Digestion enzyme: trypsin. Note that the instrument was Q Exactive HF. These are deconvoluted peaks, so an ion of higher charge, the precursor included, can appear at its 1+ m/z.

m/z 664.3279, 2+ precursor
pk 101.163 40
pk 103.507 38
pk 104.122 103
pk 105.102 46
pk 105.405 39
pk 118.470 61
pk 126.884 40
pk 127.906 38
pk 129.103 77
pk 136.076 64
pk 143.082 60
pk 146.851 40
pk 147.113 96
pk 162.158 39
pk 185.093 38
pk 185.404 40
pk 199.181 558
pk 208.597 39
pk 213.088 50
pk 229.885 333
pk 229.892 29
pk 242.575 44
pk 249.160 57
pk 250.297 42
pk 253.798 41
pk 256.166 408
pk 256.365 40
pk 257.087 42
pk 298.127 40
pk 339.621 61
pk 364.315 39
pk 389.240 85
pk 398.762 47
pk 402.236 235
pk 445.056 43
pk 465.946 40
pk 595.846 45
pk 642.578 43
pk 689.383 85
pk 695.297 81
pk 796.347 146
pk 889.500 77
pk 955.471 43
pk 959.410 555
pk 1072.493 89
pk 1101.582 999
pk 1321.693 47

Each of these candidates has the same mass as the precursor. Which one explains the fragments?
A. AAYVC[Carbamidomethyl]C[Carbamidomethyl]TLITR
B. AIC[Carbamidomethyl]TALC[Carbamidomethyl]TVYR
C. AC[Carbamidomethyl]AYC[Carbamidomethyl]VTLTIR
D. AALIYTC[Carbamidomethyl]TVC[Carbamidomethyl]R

Which one? D, AALIYTC[Carbamidomethyl]TVC[Carbamidomethyl]R. Matching the b and y ions to the spectrum gives 1 for A, 0 for B, 0 for C and 6 for D.

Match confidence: very high
Fragment matches: 136.076: Y immonium, 143.082: b2, 256.166: b3, 695.297: y5, 796.347: y6, 959.410: y7, 1072.493: y8